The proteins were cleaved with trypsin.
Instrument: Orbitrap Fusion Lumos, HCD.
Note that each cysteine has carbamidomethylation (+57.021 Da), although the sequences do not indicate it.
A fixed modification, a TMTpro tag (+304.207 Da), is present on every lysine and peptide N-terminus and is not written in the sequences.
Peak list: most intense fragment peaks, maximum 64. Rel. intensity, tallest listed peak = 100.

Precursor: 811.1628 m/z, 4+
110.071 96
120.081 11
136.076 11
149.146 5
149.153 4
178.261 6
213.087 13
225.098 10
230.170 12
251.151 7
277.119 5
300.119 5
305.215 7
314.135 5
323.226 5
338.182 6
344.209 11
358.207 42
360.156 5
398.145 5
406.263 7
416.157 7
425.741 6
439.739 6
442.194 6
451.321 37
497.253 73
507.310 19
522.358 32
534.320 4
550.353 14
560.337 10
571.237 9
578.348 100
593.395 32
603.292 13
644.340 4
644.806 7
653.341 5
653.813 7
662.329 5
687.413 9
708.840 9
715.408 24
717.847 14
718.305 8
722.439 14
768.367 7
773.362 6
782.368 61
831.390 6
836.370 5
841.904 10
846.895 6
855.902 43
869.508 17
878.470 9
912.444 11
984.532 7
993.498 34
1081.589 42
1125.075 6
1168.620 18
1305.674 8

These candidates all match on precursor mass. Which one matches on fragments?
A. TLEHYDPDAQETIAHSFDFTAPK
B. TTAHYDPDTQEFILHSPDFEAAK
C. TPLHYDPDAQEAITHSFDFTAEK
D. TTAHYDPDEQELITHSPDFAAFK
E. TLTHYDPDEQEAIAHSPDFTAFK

TTAHYDPDTQEFILHSPDFEAAK, labeled B. Series b and y, matched ions: 2 for A, 26 for B, 2 for C, 13 for D and 2 for E.

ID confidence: 99%
Marked peaks:
451.321  y1+
522.358  y2+
593.395  y3+
722.439  y4+
869.508  y5+
984.532  y6+
1081.589  y7+
1168.620  y8+
1305.674  y9+
653.341  y9++
1125.075  y17++
406.263  b1+
507.310  b2+
578.348  b3+
715.408  b4+
358.207  b4++
878.470  b5+
439.739  b5++
993.498  b6+
497.253  b6++
603.292  b8++
653.813  b9++
717.847  b10++
782.368  b11++
855.902  b12++
912.444  b13++
644.340  y9-H2O++
560.337  b3-H2O+
644.806  b9-H2O++
708.840  b10-H2O++
773.362  b11-H2O++
846.895  b12-H2O++
550.353  a3+
687.413  a4+
213.087  DP internal
225.098  HS internal
251.151  LH internal
277.119  EF internal
300.119  SPD internal
314.135  PDT internal
338.182  LHS internal
360.156  PDF internal
416.157  HYD internal
442.194  PDTQ internal
571.237  PDTQE internal
718.305  PDTQEF internal
110.071  imm. H
120.081  imm. F
136.076  imm. Y
305.215  intact tag